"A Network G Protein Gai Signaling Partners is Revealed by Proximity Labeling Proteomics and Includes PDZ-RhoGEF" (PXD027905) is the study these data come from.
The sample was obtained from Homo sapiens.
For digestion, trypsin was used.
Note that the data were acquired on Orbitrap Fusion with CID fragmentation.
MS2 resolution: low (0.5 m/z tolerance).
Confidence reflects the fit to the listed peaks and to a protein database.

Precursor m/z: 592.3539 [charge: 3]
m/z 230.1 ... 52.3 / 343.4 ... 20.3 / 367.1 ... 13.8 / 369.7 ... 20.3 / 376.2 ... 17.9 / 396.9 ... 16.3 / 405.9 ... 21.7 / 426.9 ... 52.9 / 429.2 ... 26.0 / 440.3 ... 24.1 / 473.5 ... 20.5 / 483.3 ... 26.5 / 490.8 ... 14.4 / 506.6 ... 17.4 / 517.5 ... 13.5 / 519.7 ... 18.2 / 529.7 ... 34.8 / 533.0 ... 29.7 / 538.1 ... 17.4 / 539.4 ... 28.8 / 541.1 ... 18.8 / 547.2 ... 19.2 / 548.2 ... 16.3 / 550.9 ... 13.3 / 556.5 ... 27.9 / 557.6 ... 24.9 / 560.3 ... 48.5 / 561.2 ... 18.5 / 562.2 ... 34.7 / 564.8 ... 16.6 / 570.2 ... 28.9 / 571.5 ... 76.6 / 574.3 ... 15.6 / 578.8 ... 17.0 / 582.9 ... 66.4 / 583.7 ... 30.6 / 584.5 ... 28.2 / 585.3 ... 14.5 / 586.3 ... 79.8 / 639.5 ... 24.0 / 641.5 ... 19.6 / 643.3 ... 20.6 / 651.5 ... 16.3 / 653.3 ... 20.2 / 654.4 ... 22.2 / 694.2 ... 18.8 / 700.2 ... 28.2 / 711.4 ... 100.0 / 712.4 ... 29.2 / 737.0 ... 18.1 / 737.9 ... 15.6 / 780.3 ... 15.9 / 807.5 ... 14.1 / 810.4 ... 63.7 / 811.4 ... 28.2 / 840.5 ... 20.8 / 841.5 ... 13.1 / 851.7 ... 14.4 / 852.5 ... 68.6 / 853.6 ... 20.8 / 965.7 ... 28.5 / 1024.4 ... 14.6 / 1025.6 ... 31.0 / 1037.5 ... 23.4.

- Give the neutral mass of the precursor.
  Mass (neutral) 1774.040 Da, computed as (m/z − 1.00728) × 3.

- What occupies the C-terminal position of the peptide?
  R, that is, arginine.

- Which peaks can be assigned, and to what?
  - 440.3: y3
- 654.4: y5
- 711.4: y6
- 810.4: y7
- 405.9: y7++
- 490.8: y9++
- 1037.5: y10
- 429.2: b2
- 639.5: b4
- 852.5: b7
- 426.9: b7++
- 965.7: b8
- 483.3: b8++
- 533.0: b9++
- 737.0: b13++
- 586.3: prec-H2O+++
- 712.4: y6 13C
- 811.4: y7 13C
- 853.6: b7 13C

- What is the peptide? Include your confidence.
  (tmt)-AQPLVGGIVGTLHQR
Assignment confidence: high

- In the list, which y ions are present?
  y3, y5, y6, y7, y9 and y10.

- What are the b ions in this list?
  b2, b4, b7, b8, b9 and b13.